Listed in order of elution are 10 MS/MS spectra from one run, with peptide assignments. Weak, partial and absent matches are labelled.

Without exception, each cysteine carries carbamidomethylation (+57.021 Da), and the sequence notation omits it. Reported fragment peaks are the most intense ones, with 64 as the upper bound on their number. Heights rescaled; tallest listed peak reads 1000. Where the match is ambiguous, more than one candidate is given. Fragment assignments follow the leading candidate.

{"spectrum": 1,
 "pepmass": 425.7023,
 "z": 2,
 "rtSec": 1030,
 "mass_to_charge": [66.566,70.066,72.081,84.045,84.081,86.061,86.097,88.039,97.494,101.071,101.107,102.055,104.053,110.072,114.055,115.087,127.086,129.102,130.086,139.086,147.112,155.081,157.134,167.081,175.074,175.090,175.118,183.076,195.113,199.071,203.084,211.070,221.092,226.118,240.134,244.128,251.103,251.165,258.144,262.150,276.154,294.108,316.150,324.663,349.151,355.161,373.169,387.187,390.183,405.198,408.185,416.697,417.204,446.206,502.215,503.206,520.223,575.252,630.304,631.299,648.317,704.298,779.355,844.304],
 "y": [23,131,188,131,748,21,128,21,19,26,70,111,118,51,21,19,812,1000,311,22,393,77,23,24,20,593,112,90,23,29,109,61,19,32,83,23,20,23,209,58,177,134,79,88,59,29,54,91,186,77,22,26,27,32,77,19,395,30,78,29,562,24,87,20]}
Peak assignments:
ion	m/z
y1+	147.112
y2+	276.154
y3+	405.198
y4+	520.223
y5+	648.317
y5++	324.663
y6+	779.355
y6++	390.183
b2+	203.084
b4+	446.206
b5+	575.252
b6+	704.298
y1-H2O+	129.102
y1-NH3+	130.086
y2-H2O+	258.144
y3-H2O+	387.187
y4-H2O+	502.215
y5-H2O+	630.304
y5-NH3+	631.299
y5-NH3++	316.150
a2+	175.090
p-H2O++	416.697
internal KD	244.128
internal KDE-H2O	355.161
internal KDE	373.169
E-H2O immonium	84.045
K-NH3 immonium	84.081
D immonium	88.039
K immonium	101.107
E immonium	102.055
M immonium	104.053
Call: AMKDEEK (confidence 0.99)
Molecular formula: C34H59N9O14S
Matched intensity: 71%
Observed mass: 849.390 Da
Stretches of unproven order: none

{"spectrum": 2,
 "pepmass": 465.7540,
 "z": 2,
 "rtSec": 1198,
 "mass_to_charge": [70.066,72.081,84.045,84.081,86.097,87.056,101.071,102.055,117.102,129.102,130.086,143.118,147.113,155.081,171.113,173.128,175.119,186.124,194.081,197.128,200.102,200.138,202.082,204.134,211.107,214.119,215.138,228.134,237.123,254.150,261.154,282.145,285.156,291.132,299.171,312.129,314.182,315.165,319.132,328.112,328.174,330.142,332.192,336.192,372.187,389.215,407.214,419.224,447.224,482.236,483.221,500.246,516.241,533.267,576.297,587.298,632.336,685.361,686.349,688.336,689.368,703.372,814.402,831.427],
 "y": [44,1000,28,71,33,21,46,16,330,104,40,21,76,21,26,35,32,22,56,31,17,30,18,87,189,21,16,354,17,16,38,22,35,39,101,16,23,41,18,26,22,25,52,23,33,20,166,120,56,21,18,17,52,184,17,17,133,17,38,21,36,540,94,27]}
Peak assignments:
ion	m/z
y1+	147.113
y2+	204.134
y3+	332.192
y4+	419.224
y5+	533.267
y6+	632.336
y7+	703.372
y8+	831.427
b2+	228.134
b3+	299.171
y1-H2O+	129.102
y1-NH3+	130.086
y2-H2O+	186.124
y3-H2O+	314.182
y3-NH3+	315.165
y5-NH3+	516.241
y7-H2O+	685.361
y7-NH3+	686.349
y8-NH3+	814.402
y8-H2O++	407.214
b2-NH3+	211.107
b3-NH3+	282.145
a2+	200.138
internal AV-CO	143.118
internal AV	171.113
internal QA	200.102
internal NS	202.082
internal VN	214.119
internal AVN	285.156
internal NSQ-H2O	312.129
internal NSQ	330.142
internal AVNS	372.187
V immonium	72.081
Q-NH3 immonium	84.045
K-NH3 immonium	84.081
N immonium	87.056
Q immonium	101.071
Call: VQAVNSQGK (confidence 0.99)
Molecular formula: C38H67N13O14
Matched intensity: 79%
Observed mass: 929.493 Da
Stretches of unproven order: none

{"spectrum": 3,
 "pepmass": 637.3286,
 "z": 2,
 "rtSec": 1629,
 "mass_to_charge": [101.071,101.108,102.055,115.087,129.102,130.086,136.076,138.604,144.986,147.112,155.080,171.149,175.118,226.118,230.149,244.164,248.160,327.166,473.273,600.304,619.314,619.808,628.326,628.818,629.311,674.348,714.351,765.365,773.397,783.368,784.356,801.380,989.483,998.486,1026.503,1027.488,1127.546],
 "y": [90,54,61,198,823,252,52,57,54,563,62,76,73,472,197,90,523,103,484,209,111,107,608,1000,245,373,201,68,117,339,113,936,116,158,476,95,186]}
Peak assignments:
ion	m/z
y1+	147.112
y2+	248.160
y4+	473.273
y7+	674.348
y10+	989.483
b5+	600.304
b7+	714.351
b8+	801.380
b10+	1026.503
b11+	1127.546
y1-H2O+	129.102
y1-NH3+	130.086
y2-H2O+	230.149
b8-H2O+	783.368
b8-NH3+	784.356
a1+	101.071
p-H2O++	628.326
p-NH3++	628.818
internal PQ	226.118
internal PQT	327.166
K immonium	101.108
E immonium	102.055
Call: QRESVGGSPQTK (confidence 0.99)
Molecular formula: C51H88N18O20
Matched intensity: 84%
Observed mass: 1272.643 Da
Stretches of unproven order: Q1-R2, E3-V5, P9-Q10

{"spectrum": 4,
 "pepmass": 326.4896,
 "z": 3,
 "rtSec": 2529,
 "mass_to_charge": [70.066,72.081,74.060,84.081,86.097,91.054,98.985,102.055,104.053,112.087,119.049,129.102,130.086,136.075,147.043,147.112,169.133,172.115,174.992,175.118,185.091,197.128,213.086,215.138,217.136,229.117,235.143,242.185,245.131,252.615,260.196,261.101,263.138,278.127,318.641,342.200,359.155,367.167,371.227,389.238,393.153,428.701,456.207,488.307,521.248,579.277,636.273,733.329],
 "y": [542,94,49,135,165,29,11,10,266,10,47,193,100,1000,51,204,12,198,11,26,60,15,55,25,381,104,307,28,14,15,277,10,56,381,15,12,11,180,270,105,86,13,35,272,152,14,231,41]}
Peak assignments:
ion	m/z
y1+	147.112
y1++	74.060
y4+	521.248
y5+	636.273
y5++	318.641
b3+	342.200
y1-H2O+	129.102
y1-NH3+	130.086
y4-NH3++	252.615
V immonium	72.081
K-NH3 immonium	84.081
L/I immonium	86.097
E immonium	102.055
M immonium	104.053
Call: LVEDMENK (confidence 0.20); else IDDEDELK selected as M+1 (confidence 0.10); else NRAMDENK (confidence 0.05); else another sequence or form (confidence 0.65)
Observed mass: 976.447 Da

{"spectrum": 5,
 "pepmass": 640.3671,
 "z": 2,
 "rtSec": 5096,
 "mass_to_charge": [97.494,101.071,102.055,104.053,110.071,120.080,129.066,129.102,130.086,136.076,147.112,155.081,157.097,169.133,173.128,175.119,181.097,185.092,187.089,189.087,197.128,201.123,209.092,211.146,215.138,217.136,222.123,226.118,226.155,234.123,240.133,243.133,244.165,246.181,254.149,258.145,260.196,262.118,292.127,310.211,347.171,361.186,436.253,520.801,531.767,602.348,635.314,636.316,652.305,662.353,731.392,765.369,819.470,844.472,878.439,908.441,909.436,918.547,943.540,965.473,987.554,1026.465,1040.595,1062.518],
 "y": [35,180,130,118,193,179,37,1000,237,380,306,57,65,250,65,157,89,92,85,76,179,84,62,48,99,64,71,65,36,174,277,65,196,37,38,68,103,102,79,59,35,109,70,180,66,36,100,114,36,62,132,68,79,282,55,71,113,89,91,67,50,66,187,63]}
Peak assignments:
ion	m/z
y1+	147.112
y2+	260.196
y5+	602.348
y6+	731.392
y7+	844.472
y8+	943.540
y9+	1040.595
y9++	520.801
b2+	240.133
b4+	436.253
y1-H2O+	129.102
y1-NH3+	130.086
b2-H2O+	222.123
internal PVL	310.211
Q immonium	101.071
E immonium	102.055
Call: (-17.03)-QKPVLEDQVIK (confidence 0.99)
Molecular formula: C58H98N14O18
Matched intensity: 43%
Observed mass: 1278.720 Da
Stretches of unproven order: Q1-K2, D7-V9

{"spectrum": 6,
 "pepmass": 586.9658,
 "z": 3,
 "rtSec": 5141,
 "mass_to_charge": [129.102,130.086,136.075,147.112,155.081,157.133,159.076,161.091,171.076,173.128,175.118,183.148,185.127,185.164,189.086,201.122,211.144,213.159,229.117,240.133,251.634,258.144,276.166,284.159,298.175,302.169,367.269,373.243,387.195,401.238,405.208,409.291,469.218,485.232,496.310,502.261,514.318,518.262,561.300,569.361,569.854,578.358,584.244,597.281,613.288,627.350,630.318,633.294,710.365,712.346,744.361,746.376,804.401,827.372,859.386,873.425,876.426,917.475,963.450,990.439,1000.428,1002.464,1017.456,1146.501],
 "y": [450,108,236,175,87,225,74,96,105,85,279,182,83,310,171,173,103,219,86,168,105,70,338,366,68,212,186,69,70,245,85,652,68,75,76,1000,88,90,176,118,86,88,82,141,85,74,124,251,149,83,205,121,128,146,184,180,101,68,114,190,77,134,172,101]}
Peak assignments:
ion	m/z
y1+	175.118
y2+	276.166
y3+	405.208
y4+	502.261
y4++	251.634
y5+	630.318
y6+	744.361
y7+	859.386
y9+	1017.456
y10+	1146.501
b2+	189.086
b3+	302.169
b4+	401.238
b5+	514.318
y3-H2O+	387.195
y4-NH3+	485.232
y5-NH3+	613.288
y9-NH3+	1000.428
b2-H2O+	171.076
b3-H2O+	284.159
b5-H2O+	496.310
a2+	161.091
a4+	373.243
Call: TSLVIVESADNQPETR (confidence 0.99)
Molecular formula: C73H123N21O29
Matched intensity: 41%
Observed mass: 1757.876 Da
Stretches of unproven order: T1-S2, S8-A9

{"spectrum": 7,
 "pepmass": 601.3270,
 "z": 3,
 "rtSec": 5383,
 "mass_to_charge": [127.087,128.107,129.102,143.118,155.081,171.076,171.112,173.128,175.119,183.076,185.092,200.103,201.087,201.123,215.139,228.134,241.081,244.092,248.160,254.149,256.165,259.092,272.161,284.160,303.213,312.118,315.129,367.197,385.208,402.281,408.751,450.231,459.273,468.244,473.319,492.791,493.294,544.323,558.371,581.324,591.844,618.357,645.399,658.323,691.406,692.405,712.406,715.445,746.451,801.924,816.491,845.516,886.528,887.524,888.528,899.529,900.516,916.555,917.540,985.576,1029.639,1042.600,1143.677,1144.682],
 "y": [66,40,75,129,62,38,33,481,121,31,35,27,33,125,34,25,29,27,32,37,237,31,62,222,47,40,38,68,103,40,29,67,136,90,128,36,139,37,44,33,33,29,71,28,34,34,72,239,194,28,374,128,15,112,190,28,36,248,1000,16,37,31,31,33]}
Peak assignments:
ion	m/z
y2+	303.213
y3+	402.281
y5+	558.371
y6+	645.399
y7+	746.451
y8+	845.516
y9+	916.555
y10+	1029.639
y11+	1143.677
b2+	201.123
y1-H2O+	129.102
y9-NH3+	899.529
a2+	173.128
internal AVT-H2O	254.149
internal GVV	256.165
internal AVT	272.161
internal AEN	315.129
y11+ 13C	1144.682
Call: TVEEAENIAVTSGVVRK (confidence 0.99)
Molecular formula: C76H132N22O28
Matched intensity: 32%
Observed mass: 1800.959 Da
Stretches of unproven order: T1-V2, E3-E6, G13-V14, R16-K17

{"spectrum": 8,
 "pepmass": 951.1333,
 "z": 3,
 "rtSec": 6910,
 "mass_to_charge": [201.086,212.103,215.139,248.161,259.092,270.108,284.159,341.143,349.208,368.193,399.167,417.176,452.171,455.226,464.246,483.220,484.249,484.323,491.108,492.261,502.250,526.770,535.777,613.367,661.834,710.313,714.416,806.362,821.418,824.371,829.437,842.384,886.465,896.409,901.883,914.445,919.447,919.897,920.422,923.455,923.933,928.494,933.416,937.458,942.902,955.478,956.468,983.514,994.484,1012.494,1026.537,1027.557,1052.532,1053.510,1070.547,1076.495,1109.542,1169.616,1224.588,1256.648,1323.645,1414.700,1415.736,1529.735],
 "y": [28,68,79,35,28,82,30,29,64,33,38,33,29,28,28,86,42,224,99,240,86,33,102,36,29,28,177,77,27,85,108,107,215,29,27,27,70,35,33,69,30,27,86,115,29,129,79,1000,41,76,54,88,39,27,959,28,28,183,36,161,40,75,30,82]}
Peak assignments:
ion	m/z
y4+	484.323
y5+	613.367
y6+	714.416
y7+	829.437
y8+	886.465
y9+	983.514
y9++	492.261
y10+	1070.547
y10++	535.777
y11+	1169.616
y12+	1256.648
y15+	1529.735
b2+	215.139
b5+	502.250
b9+	842.384
b10+	955.478
b11+	1012.494
b12+	1109.542
y10-H2O+	1052.532
y10-NH3+	1053.510
y10-H2O++	526.770
b3-H2O+	284.159
b9-H2O+	824.371
b10-H2O+	937.458
b11-H2O+	994.484
internal AE	201.086
internal PN	212.103
internal GPD	270.108
internal GPDA	341.143
internal GPNV	368.193
internal PNVDG	483.220
Call: TLSAEGPDALGPNVDGTSVSPGDTEPVIR (confidence 0.99)
Molecular formula: C120H195N33O47
Matched intensity: 76%
Observed mass: 2850.378 Da
Stretches of unproven order: T1-L2, S3-E5, G6-A9, N13-V14, D15-T17, P26-R29

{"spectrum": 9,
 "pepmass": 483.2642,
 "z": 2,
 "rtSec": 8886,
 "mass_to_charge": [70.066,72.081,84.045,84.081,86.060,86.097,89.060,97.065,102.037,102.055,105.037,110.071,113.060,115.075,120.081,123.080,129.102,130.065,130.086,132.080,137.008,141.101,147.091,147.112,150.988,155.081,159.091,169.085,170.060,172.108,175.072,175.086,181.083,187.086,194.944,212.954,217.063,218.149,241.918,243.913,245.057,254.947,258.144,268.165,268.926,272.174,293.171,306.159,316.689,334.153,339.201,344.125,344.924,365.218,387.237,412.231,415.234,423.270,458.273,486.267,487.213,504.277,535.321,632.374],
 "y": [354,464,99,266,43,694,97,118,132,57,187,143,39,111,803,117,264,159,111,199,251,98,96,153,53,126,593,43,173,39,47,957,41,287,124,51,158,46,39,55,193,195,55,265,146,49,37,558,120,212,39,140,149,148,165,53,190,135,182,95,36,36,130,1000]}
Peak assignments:
ion	m/z
y1+	147.112
y5+	632.374
y5++	316.689
b2+	334.153
y1-H2O+	129.102
y1-NH3+	130.086
a2+	306.159
internal DTRI	486.267
K-NH3 immonium	84.081
L/I immonium	86.097
F immonium	120.081
W immonium	159.091
Call: WFDTRIK (confidence 0.35); else another sequence or form (confidence 0.65)
Observed mass: 964.514 Da

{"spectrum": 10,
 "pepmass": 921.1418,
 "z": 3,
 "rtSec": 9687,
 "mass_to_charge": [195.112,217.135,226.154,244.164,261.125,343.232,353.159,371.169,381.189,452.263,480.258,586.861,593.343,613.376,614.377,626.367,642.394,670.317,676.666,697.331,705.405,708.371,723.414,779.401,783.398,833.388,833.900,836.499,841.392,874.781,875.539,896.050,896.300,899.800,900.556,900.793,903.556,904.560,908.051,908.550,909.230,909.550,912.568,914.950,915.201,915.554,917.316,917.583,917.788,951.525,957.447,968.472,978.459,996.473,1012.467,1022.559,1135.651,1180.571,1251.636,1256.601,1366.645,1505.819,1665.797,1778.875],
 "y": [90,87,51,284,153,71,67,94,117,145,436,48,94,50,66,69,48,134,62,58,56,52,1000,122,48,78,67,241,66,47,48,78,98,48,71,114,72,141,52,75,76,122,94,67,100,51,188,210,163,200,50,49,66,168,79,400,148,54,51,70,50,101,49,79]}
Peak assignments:
ion	m/z
y2+	244.164
y3+	343.232
y5+	626.367
y6+	723.414
y7+	836.499
y8+	951.525
y9+	1022.559
y10+	1135.651
y13+	1505.819
b2+	261.125
b8+	957.447
b11+	1256.601
y2-H2O+	226.154
b6-NH3+	697.331
p-CH4SO+++	899.800
internal PSW-H2O	353.159
internal PSW	371.169
internal PPW	381.189
internal PPWV	480.258
internal PTTPSW	670.317
Call: LM(+15.99)PPMKNEPTTPSWLADIPPWVPK (confidence 0.85); else another sequence or form (confidence 0.15)
Molecular formula: C129H197N29O34S2
Matched intensity: 51%
Observed mass: 2760.404 Da
Stretches of unproven order: L1-M2, P3-E8, P9-T11, P12-W14, P20-W21, P23-K24

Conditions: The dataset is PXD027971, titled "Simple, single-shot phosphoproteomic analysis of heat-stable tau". Organisms in this study: Macaca mulatta and Rattus norvegicus. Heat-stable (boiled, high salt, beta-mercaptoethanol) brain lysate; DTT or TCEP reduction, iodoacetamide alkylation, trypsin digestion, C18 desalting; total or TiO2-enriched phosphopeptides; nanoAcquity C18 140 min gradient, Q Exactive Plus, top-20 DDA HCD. Digest: trypsin.